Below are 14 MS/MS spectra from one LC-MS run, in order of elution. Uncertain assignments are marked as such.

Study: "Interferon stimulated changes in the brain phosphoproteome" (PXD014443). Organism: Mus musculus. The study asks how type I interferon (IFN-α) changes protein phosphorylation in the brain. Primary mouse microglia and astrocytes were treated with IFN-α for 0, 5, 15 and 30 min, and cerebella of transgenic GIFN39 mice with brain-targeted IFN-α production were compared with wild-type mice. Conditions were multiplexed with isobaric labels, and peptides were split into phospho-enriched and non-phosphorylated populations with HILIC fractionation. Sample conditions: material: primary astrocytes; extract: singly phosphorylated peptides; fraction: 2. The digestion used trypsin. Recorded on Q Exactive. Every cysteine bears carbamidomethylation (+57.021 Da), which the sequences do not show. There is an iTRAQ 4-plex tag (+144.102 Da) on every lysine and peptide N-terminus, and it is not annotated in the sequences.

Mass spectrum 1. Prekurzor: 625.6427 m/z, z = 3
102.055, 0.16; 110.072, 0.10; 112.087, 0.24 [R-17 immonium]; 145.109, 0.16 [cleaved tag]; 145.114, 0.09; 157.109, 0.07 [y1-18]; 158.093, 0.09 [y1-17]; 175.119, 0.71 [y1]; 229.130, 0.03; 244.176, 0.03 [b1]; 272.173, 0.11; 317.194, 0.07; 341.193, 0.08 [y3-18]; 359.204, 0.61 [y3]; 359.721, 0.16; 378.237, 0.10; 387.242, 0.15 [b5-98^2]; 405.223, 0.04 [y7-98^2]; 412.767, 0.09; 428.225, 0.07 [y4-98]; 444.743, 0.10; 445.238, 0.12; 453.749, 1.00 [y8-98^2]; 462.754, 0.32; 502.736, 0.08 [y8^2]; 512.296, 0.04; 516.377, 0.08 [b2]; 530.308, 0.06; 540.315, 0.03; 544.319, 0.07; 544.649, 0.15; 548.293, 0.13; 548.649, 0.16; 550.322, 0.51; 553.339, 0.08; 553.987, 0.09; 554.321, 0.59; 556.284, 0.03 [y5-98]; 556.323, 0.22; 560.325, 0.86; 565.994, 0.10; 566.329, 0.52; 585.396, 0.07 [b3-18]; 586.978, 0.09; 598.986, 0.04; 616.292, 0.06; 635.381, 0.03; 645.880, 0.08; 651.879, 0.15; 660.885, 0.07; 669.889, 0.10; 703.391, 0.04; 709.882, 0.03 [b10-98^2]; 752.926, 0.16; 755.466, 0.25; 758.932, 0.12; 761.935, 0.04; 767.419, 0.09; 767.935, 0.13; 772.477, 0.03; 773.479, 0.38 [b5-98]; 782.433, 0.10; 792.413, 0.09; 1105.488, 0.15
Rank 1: VKSST(ph)PPRQS(ph)PSR [60%] / VKS(ph)STPPRQS(ph)PSR [20%] / VKSS(ph)TPPRQS(ph)PSR [10%]
The peaks do not settle the modification site.

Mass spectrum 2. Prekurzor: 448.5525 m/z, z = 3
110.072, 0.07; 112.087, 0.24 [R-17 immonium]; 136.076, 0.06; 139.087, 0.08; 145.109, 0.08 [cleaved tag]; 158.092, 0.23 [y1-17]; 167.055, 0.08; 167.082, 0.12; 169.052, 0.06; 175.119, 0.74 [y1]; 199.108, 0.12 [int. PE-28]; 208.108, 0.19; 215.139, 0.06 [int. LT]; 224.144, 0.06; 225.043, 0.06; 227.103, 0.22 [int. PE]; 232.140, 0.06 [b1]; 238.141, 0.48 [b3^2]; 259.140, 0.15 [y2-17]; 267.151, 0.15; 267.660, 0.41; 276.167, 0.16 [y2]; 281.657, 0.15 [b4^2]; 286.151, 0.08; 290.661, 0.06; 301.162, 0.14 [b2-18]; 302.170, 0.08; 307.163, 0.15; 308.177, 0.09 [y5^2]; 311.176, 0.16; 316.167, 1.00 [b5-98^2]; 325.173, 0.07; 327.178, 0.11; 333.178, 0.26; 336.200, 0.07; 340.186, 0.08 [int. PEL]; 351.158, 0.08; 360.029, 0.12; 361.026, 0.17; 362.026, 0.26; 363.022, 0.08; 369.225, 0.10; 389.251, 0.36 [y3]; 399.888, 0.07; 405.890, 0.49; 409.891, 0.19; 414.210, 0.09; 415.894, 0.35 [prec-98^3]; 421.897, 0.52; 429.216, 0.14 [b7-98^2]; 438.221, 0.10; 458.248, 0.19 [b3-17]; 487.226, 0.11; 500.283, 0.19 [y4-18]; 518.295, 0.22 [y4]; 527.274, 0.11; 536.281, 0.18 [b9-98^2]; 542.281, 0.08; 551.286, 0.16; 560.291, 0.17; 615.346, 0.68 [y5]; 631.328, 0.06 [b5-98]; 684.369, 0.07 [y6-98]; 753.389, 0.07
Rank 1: SSRSS(ph)PELTR [95%]

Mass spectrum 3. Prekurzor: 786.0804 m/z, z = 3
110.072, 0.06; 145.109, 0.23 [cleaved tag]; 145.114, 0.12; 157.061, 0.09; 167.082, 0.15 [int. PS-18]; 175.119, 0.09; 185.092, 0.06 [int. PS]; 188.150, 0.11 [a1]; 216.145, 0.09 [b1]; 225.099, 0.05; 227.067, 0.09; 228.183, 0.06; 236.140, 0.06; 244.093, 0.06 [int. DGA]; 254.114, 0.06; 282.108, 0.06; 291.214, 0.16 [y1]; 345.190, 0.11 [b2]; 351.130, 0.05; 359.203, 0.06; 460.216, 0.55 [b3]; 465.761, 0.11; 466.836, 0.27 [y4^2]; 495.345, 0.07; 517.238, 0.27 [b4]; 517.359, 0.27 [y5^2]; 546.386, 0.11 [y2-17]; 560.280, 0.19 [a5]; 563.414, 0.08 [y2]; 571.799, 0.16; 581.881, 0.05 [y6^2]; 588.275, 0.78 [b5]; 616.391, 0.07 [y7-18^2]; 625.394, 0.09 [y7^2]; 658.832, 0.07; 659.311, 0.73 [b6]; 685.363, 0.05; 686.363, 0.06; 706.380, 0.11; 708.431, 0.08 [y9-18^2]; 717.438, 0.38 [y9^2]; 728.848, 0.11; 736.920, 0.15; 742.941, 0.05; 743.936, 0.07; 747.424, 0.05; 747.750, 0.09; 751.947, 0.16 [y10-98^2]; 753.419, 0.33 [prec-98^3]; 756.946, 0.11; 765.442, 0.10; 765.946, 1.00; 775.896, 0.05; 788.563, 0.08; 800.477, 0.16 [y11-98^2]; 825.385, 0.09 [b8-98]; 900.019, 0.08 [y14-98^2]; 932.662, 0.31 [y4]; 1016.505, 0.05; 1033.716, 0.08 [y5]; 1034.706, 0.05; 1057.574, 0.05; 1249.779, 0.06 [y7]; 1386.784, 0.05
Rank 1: AEDGAAPS(ph)PSSETPKKK [95%]

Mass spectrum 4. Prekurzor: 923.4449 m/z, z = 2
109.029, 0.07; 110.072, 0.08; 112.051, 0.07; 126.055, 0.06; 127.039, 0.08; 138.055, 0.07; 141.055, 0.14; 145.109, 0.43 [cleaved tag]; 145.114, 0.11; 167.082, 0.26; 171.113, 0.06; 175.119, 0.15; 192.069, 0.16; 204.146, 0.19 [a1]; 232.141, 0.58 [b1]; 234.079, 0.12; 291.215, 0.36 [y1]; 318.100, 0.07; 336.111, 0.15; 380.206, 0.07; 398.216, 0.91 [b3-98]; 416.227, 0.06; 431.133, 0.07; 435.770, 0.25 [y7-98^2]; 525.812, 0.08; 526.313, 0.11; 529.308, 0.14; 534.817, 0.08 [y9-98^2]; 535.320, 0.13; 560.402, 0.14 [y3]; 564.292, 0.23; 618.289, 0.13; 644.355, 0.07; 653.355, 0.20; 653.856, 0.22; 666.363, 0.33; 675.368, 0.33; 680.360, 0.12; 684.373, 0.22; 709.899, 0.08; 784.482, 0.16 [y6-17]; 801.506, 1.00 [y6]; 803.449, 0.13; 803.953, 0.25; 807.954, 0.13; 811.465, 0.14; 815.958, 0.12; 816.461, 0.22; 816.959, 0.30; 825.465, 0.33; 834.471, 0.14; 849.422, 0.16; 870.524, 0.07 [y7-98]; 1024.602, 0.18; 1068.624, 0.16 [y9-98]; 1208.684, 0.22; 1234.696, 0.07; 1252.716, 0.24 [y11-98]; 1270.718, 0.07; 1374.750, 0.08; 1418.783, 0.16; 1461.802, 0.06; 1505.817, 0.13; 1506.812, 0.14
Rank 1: SPS(ph)PSPTS(ph)PGSLRK [70%] / SPSPS(ph)PTS(ph)PGSLRK [30%]
The peaks do not settle the modification site.

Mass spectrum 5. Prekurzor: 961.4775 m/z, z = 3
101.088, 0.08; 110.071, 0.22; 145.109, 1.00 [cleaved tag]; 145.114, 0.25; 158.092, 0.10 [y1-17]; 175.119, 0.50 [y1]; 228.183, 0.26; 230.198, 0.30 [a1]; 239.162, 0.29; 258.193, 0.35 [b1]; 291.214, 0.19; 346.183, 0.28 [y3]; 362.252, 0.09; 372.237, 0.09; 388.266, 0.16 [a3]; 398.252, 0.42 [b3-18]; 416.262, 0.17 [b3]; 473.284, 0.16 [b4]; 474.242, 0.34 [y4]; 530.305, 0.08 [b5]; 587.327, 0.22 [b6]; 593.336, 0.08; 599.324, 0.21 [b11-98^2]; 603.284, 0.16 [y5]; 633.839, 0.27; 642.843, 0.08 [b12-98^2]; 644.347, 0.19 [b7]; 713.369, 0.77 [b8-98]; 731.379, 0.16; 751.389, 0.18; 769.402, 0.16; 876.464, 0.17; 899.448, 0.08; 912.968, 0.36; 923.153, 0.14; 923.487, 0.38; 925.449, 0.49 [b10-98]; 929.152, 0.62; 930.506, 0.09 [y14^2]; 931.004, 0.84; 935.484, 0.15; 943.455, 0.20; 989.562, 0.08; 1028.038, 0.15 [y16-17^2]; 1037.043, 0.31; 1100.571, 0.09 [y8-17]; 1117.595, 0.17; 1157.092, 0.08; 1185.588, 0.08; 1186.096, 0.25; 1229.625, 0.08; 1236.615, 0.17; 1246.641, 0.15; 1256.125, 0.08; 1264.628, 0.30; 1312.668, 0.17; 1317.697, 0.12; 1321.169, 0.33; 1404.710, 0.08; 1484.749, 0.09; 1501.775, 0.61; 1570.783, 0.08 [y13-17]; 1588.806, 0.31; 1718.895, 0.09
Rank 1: LGTGGGGS(ph)PDKSPSAQELKEQGNR [80%] / LGTGGGGSPDKS(ph)PSAQELKEQGNR [10%]
The peaks do not settle the modification site.

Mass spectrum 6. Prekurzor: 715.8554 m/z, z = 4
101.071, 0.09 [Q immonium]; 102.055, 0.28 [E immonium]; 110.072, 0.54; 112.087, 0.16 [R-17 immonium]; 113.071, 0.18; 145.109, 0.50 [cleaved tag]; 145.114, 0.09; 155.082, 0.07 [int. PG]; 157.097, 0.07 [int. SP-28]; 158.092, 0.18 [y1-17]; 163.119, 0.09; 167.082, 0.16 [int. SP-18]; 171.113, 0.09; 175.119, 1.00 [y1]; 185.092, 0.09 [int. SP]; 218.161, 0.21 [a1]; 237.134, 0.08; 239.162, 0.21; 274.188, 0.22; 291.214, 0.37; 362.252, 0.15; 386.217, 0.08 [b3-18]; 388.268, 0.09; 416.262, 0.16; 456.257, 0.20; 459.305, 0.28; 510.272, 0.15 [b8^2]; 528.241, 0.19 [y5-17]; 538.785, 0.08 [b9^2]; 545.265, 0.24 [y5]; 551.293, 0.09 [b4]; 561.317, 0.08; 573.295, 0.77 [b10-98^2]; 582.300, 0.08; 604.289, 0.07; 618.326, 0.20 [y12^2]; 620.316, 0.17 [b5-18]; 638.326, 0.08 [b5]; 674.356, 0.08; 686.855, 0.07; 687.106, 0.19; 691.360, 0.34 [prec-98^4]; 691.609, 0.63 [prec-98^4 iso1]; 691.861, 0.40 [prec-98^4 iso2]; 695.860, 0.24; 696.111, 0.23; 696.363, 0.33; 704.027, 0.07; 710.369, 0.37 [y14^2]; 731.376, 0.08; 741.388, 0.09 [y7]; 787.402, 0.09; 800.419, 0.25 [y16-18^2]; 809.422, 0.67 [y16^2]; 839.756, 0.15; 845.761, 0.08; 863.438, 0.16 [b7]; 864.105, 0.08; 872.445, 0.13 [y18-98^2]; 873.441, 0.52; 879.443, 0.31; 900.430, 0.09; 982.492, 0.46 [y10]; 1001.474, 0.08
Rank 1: TGTFSPQRGS(ph)PTPSPRPGSPVPGSER [80%] / TGTFSPQRGSPT(ph)PSPRPGSPVPGSER [5%]
The peaks do not settle the modification site.

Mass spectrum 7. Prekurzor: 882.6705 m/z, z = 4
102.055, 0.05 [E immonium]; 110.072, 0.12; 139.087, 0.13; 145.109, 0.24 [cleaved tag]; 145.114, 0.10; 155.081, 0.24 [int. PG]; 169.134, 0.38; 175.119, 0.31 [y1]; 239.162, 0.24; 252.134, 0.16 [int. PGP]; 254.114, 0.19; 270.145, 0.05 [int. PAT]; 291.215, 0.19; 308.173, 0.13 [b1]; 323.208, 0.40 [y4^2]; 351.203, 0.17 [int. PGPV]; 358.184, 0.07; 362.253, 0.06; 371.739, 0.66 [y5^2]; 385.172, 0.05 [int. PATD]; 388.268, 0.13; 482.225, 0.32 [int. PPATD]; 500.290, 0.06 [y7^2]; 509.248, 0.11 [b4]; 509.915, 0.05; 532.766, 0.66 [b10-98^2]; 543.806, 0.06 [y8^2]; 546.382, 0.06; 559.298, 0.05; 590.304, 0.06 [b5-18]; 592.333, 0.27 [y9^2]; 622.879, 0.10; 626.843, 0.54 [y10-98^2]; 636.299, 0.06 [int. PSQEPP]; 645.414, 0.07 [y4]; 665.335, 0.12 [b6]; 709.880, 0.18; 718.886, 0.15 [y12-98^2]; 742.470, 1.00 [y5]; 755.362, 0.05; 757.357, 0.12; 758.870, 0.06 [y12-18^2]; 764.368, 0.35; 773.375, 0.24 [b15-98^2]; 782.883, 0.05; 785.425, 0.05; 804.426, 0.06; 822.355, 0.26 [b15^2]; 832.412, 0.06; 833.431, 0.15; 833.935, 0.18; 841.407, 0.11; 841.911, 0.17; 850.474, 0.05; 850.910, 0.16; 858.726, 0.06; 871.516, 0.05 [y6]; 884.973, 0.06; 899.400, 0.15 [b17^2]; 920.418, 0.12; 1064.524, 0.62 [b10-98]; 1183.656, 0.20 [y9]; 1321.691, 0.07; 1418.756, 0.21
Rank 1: YGGSVGSRSS(ph)PPATDPGPVPSS(ph)PSQEPPTKR [70%] / YGGSVGSRS(ph)SPPATDPGPVPSS(ph)PSQEPPTKR [10%] / YGGSVGS(ph)RSSPPATDPGPVPSS(ph)PSQEPPTKR [10%]
The peaks do not settle the modification site.

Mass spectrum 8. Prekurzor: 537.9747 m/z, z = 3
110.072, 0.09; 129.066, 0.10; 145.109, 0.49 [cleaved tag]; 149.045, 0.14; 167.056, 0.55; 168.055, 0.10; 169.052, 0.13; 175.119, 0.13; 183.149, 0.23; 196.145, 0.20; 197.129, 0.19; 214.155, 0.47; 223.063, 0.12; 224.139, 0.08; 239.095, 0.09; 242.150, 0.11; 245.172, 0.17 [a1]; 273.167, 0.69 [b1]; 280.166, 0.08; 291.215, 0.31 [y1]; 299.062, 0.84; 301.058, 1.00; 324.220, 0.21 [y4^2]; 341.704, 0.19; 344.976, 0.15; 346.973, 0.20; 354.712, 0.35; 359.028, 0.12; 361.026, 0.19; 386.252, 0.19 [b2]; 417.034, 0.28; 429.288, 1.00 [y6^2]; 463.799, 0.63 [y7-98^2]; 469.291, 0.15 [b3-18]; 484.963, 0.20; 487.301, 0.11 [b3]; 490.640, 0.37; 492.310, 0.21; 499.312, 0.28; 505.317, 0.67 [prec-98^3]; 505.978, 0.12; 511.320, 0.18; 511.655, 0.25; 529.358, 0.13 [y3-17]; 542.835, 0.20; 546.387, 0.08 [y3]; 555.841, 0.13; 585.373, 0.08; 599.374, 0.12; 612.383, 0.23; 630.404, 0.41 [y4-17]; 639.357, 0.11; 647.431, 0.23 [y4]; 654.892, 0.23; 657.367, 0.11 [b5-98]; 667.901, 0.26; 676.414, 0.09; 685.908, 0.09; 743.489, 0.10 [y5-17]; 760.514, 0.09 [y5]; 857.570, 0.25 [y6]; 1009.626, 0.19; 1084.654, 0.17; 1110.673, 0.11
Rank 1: QITTS(ph)PITVRK [95%]

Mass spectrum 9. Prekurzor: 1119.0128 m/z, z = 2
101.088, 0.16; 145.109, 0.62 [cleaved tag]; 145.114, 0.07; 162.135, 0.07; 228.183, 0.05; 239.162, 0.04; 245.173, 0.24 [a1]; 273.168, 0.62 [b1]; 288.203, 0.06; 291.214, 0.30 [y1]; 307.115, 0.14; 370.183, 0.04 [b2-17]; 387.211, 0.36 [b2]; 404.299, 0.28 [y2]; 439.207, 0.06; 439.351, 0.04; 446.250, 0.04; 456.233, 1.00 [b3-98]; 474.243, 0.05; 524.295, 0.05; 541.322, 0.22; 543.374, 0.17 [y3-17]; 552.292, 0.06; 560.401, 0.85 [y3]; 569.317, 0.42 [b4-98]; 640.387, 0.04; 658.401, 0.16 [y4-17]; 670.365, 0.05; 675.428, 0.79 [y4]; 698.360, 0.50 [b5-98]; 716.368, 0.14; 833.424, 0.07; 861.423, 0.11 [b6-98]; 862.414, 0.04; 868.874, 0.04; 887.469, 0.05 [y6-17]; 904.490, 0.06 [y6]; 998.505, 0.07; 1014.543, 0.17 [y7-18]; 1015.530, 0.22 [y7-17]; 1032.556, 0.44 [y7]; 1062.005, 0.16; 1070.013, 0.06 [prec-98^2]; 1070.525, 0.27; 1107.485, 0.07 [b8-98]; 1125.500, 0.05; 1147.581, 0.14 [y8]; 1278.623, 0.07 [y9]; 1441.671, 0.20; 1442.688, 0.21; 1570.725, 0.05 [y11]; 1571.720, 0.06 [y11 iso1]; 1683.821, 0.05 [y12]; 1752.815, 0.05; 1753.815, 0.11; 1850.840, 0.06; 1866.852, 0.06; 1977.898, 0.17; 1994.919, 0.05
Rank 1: QNS(ph)LEYMDQNDDRLK [99%]

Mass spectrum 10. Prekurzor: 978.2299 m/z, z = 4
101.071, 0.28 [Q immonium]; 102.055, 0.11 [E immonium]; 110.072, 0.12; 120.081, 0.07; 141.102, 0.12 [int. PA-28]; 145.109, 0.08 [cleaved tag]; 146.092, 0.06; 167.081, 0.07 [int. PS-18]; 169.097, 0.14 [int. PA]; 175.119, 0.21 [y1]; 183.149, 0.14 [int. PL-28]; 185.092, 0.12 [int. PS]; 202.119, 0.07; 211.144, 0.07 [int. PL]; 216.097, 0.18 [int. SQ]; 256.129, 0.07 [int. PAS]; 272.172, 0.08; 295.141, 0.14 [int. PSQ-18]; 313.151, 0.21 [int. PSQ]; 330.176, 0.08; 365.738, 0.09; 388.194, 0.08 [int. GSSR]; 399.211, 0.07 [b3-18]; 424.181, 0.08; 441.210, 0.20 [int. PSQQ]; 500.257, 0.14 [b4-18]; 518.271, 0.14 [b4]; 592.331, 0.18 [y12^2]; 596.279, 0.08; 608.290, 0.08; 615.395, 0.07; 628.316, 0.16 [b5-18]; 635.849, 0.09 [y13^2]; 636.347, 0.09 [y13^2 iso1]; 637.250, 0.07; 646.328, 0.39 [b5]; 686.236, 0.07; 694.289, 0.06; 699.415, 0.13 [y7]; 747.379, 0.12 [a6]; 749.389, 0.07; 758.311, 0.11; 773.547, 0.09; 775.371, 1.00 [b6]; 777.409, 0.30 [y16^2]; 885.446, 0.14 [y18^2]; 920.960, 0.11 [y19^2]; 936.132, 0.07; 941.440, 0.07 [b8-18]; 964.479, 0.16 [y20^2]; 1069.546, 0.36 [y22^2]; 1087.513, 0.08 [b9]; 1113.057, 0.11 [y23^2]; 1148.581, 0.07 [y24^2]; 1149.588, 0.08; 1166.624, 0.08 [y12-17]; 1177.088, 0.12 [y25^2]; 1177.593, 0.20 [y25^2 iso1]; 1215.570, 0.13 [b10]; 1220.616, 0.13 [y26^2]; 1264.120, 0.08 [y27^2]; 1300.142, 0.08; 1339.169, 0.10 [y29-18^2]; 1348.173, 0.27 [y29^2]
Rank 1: ANSTQEPSQQPASSGASPLSASEGPESPGSSRPSVAGLR [99%]

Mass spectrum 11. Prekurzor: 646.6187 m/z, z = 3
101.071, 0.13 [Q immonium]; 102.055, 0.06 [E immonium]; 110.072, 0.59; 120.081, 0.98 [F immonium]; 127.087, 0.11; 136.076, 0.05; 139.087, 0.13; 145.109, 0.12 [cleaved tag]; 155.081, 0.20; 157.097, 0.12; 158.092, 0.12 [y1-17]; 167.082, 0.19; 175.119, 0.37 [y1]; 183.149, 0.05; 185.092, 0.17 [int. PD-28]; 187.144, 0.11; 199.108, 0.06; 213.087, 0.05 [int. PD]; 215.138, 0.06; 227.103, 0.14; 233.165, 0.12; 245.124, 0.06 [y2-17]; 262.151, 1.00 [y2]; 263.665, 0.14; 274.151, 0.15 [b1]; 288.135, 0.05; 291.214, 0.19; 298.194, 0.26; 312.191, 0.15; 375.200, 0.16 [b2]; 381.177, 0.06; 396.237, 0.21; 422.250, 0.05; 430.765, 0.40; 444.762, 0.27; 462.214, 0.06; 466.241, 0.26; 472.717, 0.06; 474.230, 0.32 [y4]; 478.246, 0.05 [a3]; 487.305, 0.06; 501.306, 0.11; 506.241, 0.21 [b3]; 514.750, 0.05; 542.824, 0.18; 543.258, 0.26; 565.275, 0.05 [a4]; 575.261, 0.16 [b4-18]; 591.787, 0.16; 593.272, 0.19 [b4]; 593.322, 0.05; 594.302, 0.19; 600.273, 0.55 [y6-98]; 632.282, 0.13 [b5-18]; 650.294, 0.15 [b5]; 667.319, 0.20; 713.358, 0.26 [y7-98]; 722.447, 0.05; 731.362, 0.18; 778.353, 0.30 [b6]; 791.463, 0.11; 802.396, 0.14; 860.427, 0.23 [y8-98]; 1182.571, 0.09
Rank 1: ETMSGQTTFLGS(ph)PDSR [99%]

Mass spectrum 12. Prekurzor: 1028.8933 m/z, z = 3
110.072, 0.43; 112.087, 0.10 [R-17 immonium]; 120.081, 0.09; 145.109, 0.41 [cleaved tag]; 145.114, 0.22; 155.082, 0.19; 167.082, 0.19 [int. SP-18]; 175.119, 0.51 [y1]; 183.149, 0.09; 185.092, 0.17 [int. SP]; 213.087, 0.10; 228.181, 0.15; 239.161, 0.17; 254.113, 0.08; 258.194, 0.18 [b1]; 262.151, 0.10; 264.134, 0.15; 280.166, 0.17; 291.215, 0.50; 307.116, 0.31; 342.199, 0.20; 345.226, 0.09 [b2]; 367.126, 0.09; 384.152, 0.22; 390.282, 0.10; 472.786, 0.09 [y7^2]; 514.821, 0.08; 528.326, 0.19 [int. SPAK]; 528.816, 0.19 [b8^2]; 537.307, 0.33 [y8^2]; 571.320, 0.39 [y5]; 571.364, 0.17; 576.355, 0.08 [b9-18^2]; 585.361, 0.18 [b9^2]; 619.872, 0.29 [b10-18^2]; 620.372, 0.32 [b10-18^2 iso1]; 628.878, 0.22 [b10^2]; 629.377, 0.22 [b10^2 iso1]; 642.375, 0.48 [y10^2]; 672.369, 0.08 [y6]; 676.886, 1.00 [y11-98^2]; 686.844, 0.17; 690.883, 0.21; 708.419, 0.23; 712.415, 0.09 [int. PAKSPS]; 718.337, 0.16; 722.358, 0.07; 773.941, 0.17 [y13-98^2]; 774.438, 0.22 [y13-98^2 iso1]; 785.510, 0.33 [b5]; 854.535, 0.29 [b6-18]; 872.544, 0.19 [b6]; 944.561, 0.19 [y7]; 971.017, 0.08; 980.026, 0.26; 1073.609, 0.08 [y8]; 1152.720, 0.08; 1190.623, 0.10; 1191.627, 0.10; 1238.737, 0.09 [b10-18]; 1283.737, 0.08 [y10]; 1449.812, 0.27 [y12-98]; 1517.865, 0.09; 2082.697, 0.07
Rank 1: LSPAKSPSLSPSPPS(ph)PIEKTPLGER [98%]

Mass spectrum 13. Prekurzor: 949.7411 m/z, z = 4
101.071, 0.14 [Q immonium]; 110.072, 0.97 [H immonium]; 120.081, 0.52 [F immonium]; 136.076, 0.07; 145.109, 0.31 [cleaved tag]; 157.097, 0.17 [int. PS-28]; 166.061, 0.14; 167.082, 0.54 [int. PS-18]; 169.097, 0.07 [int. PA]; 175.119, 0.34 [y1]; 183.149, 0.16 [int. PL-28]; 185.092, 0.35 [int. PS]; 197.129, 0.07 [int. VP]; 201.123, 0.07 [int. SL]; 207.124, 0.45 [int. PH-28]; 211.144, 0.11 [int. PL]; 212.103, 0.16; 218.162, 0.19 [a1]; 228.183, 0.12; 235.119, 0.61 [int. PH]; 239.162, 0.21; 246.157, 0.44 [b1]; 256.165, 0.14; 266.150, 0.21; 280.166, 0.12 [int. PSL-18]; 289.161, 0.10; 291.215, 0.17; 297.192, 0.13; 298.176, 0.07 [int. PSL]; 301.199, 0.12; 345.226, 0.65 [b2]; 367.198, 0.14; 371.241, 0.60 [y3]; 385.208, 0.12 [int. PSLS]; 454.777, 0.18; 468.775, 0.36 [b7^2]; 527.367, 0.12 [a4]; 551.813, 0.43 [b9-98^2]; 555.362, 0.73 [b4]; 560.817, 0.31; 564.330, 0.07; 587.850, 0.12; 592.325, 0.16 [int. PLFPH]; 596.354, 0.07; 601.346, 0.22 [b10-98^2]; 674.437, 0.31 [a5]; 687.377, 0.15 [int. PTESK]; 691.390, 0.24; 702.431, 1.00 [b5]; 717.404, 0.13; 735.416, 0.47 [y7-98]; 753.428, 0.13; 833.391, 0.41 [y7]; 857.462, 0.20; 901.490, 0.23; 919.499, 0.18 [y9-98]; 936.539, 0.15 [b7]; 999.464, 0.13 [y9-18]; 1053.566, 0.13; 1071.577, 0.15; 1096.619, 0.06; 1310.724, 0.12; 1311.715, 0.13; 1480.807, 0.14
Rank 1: TVPLFPHPS(ph)VPSLSPTESKPALQPSPPTS(ph)PVR [60%] / TVPLFPHPS(ph)VPSLSPTESKPALQPSPPT(ph)SPVR [5%] / TVPLFPHPSVPSLSPTESKPALQPS(ph)PPTS(ph)PVR [5%] / TVPLFPHPSVPSLS(ph)PTESKPALQPSPPTS(ph)PVR [5%]
The peaks do not settle the modification site.

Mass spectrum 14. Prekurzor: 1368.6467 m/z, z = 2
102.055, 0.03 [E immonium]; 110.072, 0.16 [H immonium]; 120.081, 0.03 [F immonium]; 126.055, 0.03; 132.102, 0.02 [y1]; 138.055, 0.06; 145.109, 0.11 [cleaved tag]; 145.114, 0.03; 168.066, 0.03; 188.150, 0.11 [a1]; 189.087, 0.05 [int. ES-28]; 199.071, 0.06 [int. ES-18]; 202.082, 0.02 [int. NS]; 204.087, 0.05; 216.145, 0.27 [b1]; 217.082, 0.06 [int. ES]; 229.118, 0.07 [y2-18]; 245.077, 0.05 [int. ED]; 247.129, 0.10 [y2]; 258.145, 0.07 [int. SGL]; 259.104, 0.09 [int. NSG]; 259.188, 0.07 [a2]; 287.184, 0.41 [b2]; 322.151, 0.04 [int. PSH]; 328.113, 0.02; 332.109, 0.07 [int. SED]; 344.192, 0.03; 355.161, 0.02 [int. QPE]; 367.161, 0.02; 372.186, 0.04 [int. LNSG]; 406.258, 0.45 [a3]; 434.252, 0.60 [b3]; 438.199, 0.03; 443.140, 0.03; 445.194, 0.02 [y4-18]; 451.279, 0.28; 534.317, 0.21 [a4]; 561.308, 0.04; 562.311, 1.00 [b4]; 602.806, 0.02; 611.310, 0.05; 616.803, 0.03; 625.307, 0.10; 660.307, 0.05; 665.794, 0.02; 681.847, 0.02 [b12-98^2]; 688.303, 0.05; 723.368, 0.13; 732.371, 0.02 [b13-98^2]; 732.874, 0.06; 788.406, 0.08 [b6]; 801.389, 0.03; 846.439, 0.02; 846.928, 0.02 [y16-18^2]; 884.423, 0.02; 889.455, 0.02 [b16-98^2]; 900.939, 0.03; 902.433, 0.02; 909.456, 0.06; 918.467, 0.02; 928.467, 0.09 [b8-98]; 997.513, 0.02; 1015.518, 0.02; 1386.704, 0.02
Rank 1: AAFQPEAS(ph)PSHLTLNSGLVESEDL [60%] / AAFQPEASPS(ph)HLTLNSGLVESEDL [30%]
The peaks do not settle the modification site.